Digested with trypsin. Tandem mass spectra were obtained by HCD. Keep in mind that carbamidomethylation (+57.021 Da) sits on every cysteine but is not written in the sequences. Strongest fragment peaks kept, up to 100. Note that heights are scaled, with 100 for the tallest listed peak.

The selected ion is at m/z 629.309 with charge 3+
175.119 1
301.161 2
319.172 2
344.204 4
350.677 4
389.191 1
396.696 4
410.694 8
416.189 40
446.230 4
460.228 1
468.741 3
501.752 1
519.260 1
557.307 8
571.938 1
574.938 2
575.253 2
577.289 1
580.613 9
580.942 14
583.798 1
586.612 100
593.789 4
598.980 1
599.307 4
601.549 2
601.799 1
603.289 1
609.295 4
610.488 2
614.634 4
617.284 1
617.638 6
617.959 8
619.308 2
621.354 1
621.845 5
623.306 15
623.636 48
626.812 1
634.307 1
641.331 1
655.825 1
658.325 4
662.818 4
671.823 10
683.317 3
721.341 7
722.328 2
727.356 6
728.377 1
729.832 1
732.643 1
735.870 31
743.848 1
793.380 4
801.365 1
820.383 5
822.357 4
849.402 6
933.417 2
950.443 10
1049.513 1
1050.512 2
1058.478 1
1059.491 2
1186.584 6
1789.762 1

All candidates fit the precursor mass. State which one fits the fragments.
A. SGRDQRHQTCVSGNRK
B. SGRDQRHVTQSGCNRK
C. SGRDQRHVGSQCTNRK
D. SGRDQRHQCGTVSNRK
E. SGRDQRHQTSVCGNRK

B

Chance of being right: 0.99
Assignments:
ion	m/z
prec-NH3 3+	623.636
b4	416.189
y12 2+	735.870
prec-H2O 3+	623.306
y8	950.443
b7-NH3 2+	410.694
y6	721.341
y12-NH3 2+	727.356
y7	849.402
y10	1186.584
b7-NH3	820.383
b6 2+	350.677
y10 2+	593.789
y13 2+	793.380
b8 2+	468.741
b6-NH3	683.317
b3	301.161
y8-NH3	933.417
b9 2+	519.260
b11 2+	626.812
y5	634.307
y5-NH3	617.284
y4	577.289
y9	1049.513
b8-NH3 2+	460.228